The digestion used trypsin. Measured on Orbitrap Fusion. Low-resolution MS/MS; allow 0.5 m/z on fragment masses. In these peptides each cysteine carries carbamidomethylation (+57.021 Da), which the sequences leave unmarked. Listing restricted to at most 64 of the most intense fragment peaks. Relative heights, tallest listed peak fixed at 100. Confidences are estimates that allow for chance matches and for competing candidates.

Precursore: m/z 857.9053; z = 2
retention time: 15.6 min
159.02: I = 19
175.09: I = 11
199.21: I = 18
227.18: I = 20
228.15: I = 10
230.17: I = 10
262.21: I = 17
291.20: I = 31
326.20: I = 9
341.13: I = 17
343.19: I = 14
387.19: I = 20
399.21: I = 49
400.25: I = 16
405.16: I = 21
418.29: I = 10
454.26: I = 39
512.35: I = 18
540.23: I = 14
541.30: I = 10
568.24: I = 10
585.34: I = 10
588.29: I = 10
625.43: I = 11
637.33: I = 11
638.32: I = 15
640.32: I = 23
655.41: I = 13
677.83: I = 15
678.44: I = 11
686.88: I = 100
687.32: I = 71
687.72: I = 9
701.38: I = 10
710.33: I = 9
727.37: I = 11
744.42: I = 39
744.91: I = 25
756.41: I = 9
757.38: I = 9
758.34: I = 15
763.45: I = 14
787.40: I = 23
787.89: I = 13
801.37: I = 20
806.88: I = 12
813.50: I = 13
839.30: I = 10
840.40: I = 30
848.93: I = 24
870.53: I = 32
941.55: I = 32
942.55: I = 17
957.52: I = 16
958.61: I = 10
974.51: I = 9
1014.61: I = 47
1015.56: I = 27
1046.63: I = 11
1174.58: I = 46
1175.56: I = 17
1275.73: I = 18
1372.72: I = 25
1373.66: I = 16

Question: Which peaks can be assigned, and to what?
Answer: 175.09 [y1]; 228.15 [b2]; 262.21 [y2]; 326.20 [b3-NH3]; 343.19 [b3]; 399.21 [y3]; 400.25 [y3 isotope]; 512.35 [y4]; 541.30 [b5]; 625.43 [y5]; 638.32 [y12 2+]; 686.88 [y13 2+]; 701.38 [b6]; 727.37 [b14 2+]; 744.42 [y14 2+]; 756.41 [y6]; 758.34 [b7]; 801.37 [y15 2+]; 813.50 [y7]; 848.93 [p-H2O 2+]; 870.53 [y8]; 957.52 [y9]; 958.61 [y9 isotope]; 1014.61 [y10]; 1015.56 [y10 isotope]; 1174.58 [y11]; 1175.56 [y11 isotope]; 1275.73 [y12]; 1372.72 [y13]; 1373.66 [y13 isotope]

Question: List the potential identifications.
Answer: INDPTCGSGGMLIHSR (secure, 99%)

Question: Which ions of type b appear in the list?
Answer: b2, b3, b5, b6, b7 and b14.

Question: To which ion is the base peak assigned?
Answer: m/z 686.88 is assigned as y13 2+, that is, the last 13 residues (PTCGSGGMLIHSR), charge 2+.